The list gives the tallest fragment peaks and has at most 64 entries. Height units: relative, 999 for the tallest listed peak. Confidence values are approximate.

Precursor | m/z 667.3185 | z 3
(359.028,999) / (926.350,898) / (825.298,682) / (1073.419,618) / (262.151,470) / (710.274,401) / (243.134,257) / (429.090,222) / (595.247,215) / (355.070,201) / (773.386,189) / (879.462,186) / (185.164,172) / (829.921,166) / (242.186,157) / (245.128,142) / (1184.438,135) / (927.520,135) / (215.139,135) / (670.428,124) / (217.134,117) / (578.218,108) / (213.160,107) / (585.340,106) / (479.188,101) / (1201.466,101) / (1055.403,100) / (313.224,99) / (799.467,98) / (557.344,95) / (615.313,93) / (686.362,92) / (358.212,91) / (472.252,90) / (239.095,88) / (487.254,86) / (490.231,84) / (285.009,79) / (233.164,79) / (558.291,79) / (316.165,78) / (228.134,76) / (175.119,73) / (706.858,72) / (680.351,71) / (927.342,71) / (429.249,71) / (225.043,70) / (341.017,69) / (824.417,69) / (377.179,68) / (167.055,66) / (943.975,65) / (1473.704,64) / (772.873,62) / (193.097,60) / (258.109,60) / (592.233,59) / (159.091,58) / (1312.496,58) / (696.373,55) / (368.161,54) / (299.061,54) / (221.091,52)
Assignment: LKAPFLEQFTDDW[Dioxidation]DSR (90%)
Chemical formula: C90H130N22O30; Calculated mass: 1998.9323 Da; Error: +0.7 ppm; Share of listed intensity explained: 58%; Bonds covered: 13 of 15; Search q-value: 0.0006
Fragment assignments:
(359.028,999) = unknown / (926.350,898) = y7 / (825.298,682) = y6 / (1073.419,618) = y8 / (262.151,470) = y2 / (710.274,401) = y5 / (243.134,257) = int LE / (429.090,222) = unknown / (595.247,215) = y4 / (355.070,201) = unknown / (773.386,189) = unknown / (879.462,186) = unknown / (185.164,172) = unknown / (829.921,166) = unknown / (242.186,157) = b2 / (245.128,142) = y2-NH3 / (1184.438,135) = y9-NH3 / (927.520,135) = b8 / (215.139,135) = int LE-CO / (670.428,124) = b6 / (217.134,117) = unknown / (578.218,108) = y4-NH3 / (213.160,107) = unknown / (585.340,106) = unknown / (479.188,101) = unknown / (1201.466,101) = y9 / (1055.403,100) = y8-H2O / (313.224,99) = b3 / (799.467,98) = b7 / (557.344,95) = b5 / (615.313,93) = int PFLEQ / (686.362,92) = unknown / (358.212,91) = int PFL / (472.252,90) = unknown / (239.095,88) = unknown / (487.254,86) = int PFLE / (490.231,84) = unknown / (285.009,79) = unknown / (233.164,79) = unknown / (558.291,79) = unknown / (316.165,78) = int APF / (228.134,76) = unknown / (175.119,73) = y1 / (706.858,72) = unknown / (680.351,71) = unknown / (927.342,71) = unknown / (429.249,71) = int APFL / (225.043,70) = unknown / (341.017,69) = unknown / (824.417,69) = unknown / (377.179,68) = y3 / (167.055,66) = unknown / (943.975,65) = unknown / (1473.704,64) = unknown / (772.873,62) = unknown / (193.097,60) = unknown / (258.109,60) = int EQ / (592.233,59) = y9-H2O 2+ / (159.091,58) = imm W / (1312.496,58) = y10-H2O / (696.373,55) = unknown / (368.161,54) = unknown / (299.061,54) = unknown / (221.091,52) = unknown

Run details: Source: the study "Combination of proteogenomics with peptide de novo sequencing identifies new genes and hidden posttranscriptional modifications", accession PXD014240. The analysed material came from Sordaria macrospora. Experimental condition: strain: R19027 (wild type); genotype: wild type; genome: PRJNA391581; material: mycelium; time: 7 days; medium: BMM liquid medium; method: trypsin digestion, pH 8. Peptides were produced with trypsin as the protease.